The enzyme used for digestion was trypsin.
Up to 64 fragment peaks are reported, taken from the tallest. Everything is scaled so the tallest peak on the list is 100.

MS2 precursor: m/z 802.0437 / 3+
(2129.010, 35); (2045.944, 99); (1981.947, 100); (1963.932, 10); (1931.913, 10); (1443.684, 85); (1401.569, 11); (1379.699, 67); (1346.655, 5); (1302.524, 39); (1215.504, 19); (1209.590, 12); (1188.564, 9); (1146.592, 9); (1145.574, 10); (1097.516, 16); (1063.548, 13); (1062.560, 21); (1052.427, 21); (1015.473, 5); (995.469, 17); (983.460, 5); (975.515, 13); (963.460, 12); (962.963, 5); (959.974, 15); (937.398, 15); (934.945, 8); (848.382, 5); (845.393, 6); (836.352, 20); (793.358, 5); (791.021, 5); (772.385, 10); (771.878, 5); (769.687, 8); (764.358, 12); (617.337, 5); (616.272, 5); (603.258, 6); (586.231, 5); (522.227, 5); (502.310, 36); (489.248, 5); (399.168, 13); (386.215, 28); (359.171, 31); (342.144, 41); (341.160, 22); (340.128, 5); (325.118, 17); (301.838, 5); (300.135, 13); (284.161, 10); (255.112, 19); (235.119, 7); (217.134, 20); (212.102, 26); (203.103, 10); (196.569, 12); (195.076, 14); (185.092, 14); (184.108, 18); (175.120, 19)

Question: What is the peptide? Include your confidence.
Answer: NPFGGGNAM[+15.9949]VPHM[+15.9949]SGTSLDAQKR
Conf.: confident, 99%

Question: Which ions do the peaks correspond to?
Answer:
175.12 → y1
502.31 → y4
617.34 → y5
975.52 → y9
1062.56 → y10
1209.59 → y11
1346.66 → y12
1443.68 → y13
771.88 → y14^2+
845.39 → y15^2+
1931.91 → y18
2045.94 → y20
212.10 → b2
359.17 → b3
1379.70 → y13-CH4SO
1981.95 → y20-CH4SO
2129.01 → y21-CH4SO
195.08 → b2-NH3
341.16 → b3-H2O
342.14 → b3-NH3
399.17 → b4-NH3
184.11 → a2
235.12 → internal PH

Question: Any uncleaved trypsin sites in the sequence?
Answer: 1, on the C-terminal side of K22.

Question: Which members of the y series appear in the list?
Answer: y1, y4, y5, y9, y10, y11, y12, y13, y14, y15, y18 and y20.

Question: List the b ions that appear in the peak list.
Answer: b2 and b3.

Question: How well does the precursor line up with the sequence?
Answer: We calculate m/z 802.0426, so the error is +1.4 ppm.